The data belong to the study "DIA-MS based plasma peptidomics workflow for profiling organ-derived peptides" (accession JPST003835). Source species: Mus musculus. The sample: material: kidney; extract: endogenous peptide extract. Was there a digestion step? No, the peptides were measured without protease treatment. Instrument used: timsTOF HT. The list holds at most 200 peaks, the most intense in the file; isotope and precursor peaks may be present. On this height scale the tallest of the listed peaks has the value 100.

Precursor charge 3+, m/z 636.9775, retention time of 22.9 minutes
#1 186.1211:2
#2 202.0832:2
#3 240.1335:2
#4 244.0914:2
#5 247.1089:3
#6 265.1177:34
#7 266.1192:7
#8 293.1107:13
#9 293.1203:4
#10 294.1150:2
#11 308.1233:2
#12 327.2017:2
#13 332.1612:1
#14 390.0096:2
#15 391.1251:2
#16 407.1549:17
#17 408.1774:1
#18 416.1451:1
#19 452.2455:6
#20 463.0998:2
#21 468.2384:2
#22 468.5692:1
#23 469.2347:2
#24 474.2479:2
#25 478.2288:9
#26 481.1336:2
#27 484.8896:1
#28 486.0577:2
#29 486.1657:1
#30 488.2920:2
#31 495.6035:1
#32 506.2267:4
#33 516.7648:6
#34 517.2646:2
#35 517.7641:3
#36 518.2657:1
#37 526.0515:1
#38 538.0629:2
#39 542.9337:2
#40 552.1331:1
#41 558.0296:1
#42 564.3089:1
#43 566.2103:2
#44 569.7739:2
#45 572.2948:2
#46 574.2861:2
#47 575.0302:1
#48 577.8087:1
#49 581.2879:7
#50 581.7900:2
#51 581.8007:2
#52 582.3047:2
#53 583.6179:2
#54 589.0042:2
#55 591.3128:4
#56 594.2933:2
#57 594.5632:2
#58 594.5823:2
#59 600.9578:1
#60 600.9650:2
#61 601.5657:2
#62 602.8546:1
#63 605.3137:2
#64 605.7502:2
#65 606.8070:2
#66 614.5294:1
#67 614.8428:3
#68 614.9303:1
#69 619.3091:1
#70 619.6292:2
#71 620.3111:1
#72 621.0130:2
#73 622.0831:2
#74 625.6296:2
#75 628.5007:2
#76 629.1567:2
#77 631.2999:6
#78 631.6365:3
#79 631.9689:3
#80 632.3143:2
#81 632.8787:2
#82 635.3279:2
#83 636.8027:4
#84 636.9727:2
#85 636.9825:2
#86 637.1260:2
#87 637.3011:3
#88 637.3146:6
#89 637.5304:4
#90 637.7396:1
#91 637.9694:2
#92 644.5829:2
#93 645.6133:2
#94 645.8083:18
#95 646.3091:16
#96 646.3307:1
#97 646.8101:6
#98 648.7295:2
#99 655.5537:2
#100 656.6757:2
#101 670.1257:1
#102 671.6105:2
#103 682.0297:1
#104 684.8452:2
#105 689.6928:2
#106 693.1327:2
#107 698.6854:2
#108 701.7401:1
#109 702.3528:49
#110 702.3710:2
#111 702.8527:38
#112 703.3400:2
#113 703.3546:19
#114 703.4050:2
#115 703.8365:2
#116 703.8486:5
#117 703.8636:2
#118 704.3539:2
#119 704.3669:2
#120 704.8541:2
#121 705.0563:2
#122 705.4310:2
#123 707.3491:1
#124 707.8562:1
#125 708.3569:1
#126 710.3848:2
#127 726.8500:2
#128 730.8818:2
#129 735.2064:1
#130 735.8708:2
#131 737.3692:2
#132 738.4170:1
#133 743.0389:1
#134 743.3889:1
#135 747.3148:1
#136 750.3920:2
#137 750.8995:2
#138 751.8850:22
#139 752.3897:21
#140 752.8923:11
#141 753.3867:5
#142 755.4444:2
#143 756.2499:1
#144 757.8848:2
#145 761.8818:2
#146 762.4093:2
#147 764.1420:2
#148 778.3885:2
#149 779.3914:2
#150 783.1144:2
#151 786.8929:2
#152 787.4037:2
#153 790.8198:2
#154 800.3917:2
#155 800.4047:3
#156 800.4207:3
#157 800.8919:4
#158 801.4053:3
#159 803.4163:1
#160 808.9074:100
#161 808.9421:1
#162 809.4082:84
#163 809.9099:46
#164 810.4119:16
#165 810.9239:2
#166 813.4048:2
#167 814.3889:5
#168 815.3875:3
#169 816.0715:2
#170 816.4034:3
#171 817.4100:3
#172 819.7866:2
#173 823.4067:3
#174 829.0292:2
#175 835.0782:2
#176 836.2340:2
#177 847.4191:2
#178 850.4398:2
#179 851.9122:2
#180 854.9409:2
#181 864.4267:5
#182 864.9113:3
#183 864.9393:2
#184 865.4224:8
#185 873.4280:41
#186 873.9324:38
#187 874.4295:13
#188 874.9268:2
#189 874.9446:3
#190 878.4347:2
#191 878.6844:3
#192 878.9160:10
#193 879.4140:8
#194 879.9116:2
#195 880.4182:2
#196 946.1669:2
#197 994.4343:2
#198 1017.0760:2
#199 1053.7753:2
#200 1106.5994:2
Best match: YENVLEEEGRVRSTPM
Probability correct: 99%
Alternative assignments: n/a
Monoisotopic mass: 1907.9047 Da | Precursor error: +3.1 ppm | Intensity explained: 68% | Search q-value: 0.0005 | Protein: PDZK1-interacting protein 1 (Pdzk1ip1, Q9CQH0) | Species: Mus musculus
Marked peaks:
244.0914,internal-EN
247.1089,y2
265.1177,a2
266.1192,a2 isotope
293.1107,b2
294.1150,b2 isotope
327.2017,internal-NVL
407.1549,b3
452.2455,y8 2+
478.2288,a4
506.2267,b4
516.7648,y9 2+
517.2646,y9 2+ isotope
581.2879,y10 2+
581.7900,y10 2+ isotope
591.3128,a5
619.3091,b5
631.2999,parent-NH3 3+
631.6365,parent-NH3 3+ isotope
631.9689,parent-NH3 3+ 2nd isotope
636.9727,parent 3+
637.3011,parent 3+ isotope
645.8083,y11 2+
646.3091,y11 2+ isotope
646.8101,y11 2+ 2nd isotope
702.3528,y12 2+
702.8527,y12 2+ isotope
703.3546,y12 2+ 2nd isotope
751.8850,y13 2+
752.3897,y13 2+ isotope
752.8923,y13 2+ 2nd isotope
800.3917,y14-NH3 2+
808.9074,y14 2+
809.4082,y14 2+ isotope
809.9099,y14 2+ 2nd isotope
810.4119,y14 2+ 3rd isotope
864.4267,y15-H2O 2+
864.9113,y15-NH3 2+
873.4280,y15 2+
873.9324,y15 2+ isotope
874.4295,y15 2+ 2nd isotope
874.9268,y15 2+ 3rd isotope